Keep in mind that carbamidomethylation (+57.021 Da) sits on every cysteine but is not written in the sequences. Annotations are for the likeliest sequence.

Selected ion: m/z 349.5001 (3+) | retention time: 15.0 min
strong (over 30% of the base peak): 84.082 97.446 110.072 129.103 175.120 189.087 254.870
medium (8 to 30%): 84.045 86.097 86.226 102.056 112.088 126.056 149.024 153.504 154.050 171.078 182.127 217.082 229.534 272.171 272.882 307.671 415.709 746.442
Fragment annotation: 175.120: y1, 307.671: y5++, 415.709: y7++, 217.082: b2, 189.087: a2, 84.045: imm E-H2O, 102.056: imm E, 112.088: imm R-NH3
Top candidate: SESEGRPER, probability 90%
Chemical formula: C40H67N15O18 | Explained intensity: 30% | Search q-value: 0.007 | Taxon: Mus musculus | Neutral mass: 1045.478 Da

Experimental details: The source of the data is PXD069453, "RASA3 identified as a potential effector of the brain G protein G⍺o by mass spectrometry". Origin (species): Mus musculus. Sample conditions: material: whole brain lysate immunoprecipitate; treatment: anti-Gαo IP, GTPγS; dose: 100 µM nucleotide; extract: gel plug in-gel tryptic digest. Peptides were generated by digestion with trypsin. Fragmentation: HCD; instrument: Q Exactive Plus.